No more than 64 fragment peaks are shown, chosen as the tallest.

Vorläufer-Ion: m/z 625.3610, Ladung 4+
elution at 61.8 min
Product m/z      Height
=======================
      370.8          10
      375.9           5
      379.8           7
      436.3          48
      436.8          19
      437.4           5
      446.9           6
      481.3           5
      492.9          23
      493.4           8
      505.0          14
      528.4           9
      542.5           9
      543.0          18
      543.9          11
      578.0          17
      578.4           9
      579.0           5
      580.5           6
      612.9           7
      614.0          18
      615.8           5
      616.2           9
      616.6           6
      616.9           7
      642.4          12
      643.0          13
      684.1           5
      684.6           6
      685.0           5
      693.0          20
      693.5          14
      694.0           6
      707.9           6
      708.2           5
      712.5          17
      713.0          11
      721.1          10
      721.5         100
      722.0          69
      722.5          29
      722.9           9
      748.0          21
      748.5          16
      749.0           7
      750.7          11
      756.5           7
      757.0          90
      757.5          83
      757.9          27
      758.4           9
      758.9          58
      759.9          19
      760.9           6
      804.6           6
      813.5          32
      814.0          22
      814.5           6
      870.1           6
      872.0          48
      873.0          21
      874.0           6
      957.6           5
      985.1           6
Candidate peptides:
1. ISMPDVDLHM(ox)K(tmt)GPK(tmt)VK(tmt) - 65%
2. ISMPDVDLHMK(tmt)GP(ox)K(tmt)VK(tmt) - 10%
3. other - 25%
Measured neutral mass: 2497.415 Da
Ions assigned, assuming the first: 436.3: b8(2+), 505.0: b9(2+) or b11(3+), 578.4: b10(2+), 748.0: b11-H2O(2+), 757.0: b11(2+)

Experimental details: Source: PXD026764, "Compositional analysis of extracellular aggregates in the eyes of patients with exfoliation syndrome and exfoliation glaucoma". The sample was sourced from Homo sapiens. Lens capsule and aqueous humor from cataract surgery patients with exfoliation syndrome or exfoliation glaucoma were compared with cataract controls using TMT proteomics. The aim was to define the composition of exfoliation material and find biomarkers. Recorded for this sample: material: lens capsule; fraction: 35% acetonitrile elution step. The proteins underwent trypsin digestion. Spectra were recorded on Orbitrap Fusion using CID fragmentation. The fragment scans are low resolution (about ±0.5 m/z).